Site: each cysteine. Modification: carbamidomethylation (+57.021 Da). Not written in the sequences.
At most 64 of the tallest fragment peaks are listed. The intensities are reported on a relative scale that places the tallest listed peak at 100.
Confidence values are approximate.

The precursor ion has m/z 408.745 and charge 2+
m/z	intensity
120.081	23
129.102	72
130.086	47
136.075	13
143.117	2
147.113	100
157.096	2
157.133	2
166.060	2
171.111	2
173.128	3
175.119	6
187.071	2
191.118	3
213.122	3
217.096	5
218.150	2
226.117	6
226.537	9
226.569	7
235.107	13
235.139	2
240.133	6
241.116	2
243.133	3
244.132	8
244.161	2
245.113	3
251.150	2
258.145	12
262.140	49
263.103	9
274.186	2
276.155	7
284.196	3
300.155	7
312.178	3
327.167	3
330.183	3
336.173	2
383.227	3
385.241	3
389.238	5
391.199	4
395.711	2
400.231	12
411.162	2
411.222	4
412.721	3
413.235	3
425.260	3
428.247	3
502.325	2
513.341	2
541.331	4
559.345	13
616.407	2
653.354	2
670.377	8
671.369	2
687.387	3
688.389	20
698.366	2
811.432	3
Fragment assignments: 147.113 (y1 +K), 276.155 (y2 +E), 389.238 (y3 +L), 502.325 (y4 +L), 559.345 (y5 +G), 688.389 (y6 +E), 258.145 (b2 +KE), 428.247 (b4 +GL), 541.331 (b5 +L), 670.377 (b6 +E), 129.102 (y1-H2O), 130.086 (y1-NH3), 671.369 (y6-NH3), 240.133 (b2-H2O), 241.116 (b2-NH3), 411.222 (b4-NH3), 653.354 (b6-NH3), 513.341 (a5), 400.231 (parent-NH3 2+), 143.117 (int(GL-CO)), 171.111 (int(GL)), 187.071 (int(EG)), 243.133 (int(LE)), 284.196 (int(GLL)), 300.155 (int(EGL))
Likeliest peptide: KEGLLEK
Confidence: 0.99
Calculated monoisotopic mass: 815.4753 Da
Backbone bonds with an ion: 6 of 6
Organism: Fervidobacterium changbaicum
Cleavage: one end was not made by the enzyme

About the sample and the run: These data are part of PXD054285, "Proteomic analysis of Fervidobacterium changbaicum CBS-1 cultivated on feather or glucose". The analysed material came from Fervidobacterium changbaicum. Recorded for this sample: strain: CBS-1; genome: CP026721. Proteins were subjected to digestion with trypsin. Instrument of acquisition: Orbitrap Exploris 480.